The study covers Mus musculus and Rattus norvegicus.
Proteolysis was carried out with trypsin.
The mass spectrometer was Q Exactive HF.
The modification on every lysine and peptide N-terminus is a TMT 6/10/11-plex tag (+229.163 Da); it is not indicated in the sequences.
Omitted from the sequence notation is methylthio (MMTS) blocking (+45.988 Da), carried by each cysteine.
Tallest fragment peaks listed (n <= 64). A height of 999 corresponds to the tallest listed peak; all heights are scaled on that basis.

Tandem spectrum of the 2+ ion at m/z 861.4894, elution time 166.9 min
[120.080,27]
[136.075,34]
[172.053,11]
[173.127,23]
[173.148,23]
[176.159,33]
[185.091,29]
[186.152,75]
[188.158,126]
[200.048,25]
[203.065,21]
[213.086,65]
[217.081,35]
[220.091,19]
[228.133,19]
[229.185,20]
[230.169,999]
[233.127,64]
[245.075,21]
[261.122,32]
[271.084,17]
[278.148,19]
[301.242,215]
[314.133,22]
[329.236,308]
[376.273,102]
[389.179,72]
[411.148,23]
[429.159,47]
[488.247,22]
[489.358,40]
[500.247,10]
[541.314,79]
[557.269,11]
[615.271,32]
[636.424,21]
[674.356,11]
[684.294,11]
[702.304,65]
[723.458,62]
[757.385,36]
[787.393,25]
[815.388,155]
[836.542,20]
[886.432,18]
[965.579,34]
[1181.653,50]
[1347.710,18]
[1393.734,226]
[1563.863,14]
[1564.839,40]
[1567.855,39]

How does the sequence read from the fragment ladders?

From precursor m/z 861.4894 and charge 2+, the neutral mass comes to 1720.964 Da.

y series | from C-terminus | start H2O + H+ (19.018):
y1 376.273: +357.255 = K(+229.16)
y2 489.358: +113.085 = L/I
y3 636.424: +147.066 = F
y4 723.458: +87.034 = S
y5 836.542: +113.084 = L/I
y6 965.579: +129.037 = E
y8 1181.653: +216.074 = a gap consistent with D + T, or E + S
y10 1393.734: +212.081 = a gap consistent with D + P
Last y -> MH+ (whole peptide): 328.24 = V with the terminal +229.16

b series read N-terminus first; origin at a proton (1.007):
b1 329.236: +328.229 = V with the terminal +229.16
b3 541.314: +212.078 = a gap consistent with D + P
b5 757.385: +216.071 = a gap consistent with D + T, or E + S
b6 886.432: +129.047 = E

Reading, N- to C-terminus: V[gap 212.078][gap 216.071]ELSFLK (unresolved stretches are given as masses). Any L could be I.

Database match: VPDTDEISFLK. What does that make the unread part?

The gap of 212.078 is PD, calculated 212.080.
The gap of 216.071 is TD, calculated 216.075.
Its calculated mass is 1720.965 Da, and the precursor gives 1720.964.

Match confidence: 99%
Identified fragments: 376.273: y(1)+, 489.358: y(2)+, 636.424: y(3)+, 723.458: y(4)+, 836.542: y(5)+, 965.579: y(6)+, 1181.653: y(8)+, 1393.734: y(10)+, 329.236: b(1)+, 541.314: b(3)+, 757.385: b(5)+, 886.432: b(6)+, 301.242: a(1)+, 314.133: int(PDT), 429.159: int(PDTD), 120.080: imm(F), 230.169: tag ion